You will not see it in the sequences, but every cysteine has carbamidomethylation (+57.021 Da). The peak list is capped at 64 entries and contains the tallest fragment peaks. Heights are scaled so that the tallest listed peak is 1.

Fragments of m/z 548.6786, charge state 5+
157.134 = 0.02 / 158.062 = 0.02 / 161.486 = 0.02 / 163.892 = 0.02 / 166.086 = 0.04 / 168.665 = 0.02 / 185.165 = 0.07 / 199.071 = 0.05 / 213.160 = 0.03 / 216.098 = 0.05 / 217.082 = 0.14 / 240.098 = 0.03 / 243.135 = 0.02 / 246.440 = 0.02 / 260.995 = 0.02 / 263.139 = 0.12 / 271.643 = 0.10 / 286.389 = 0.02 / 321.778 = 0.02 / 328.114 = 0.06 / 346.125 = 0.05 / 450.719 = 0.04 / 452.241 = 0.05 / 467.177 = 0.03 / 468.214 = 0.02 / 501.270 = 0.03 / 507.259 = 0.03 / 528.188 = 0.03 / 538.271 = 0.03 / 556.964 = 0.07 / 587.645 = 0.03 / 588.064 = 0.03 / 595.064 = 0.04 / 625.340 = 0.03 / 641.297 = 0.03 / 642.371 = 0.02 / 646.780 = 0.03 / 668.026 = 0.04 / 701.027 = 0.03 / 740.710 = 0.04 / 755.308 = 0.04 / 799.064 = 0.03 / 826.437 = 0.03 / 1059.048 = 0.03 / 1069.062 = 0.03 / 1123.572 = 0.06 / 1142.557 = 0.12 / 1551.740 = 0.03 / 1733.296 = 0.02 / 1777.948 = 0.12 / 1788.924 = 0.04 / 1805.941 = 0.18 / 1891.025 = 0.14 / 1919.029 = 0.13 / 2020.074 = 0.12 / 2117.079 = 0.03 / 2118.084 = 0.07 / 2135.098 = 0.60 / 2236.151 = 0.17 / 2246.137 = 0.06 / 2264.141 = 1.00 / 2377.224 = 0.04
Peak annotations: 2264.141 b(19), 2135.098 b(18), 1805.941 b(15), 2236.151 a(19), 217.082 y(2)-NH3, 1891.025 a(16), 1919.029 b(16), 1777.948 a(15), 1142.557 b(10), 2020.074 b(17), 271.643 b(5)(2+), 2118.084 b(18)-NH3, 556.964 b(14)(3+), 2246.137 b(19)-H2O, 1123.572 b(19)-H2O(2+), 216.098 y(2)-H2O, 346.125 y(3)-NH3, 2377.224 b(20), 450.719 b(8)(2+), 1788.924 b(15)-NH3, 826.437 b(14)-NH3(2+), 2117.079 b(18)-H2O, 507.259 b(9)(2+), 1059.048 b(18)-H2O(2+), 243.135 internal EI
Possible identities:
#1 RGRGDQTEIEKRIEHITDEIEQS (prob. 99%)
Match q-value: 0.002

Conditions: The sample was taken from Caenorhabditis elegans. Sample conditions: strain: syp-4::ha(ie29); gfp::cosa-1(meIs8); genotype: HA-tagged SYP-4, GFP-tagged COSA-1; material: meiotic nuclei from germline; time: young adult (48 hours after L1); medium: peptone-enriched nematode growth medium with E. coli OP50; treatment: bait: anti-HA antibody (SYP-4::HA); extract: anti-HA immunoprecipitation, in-gel digestion. Protease for the digest: chymotrypsin.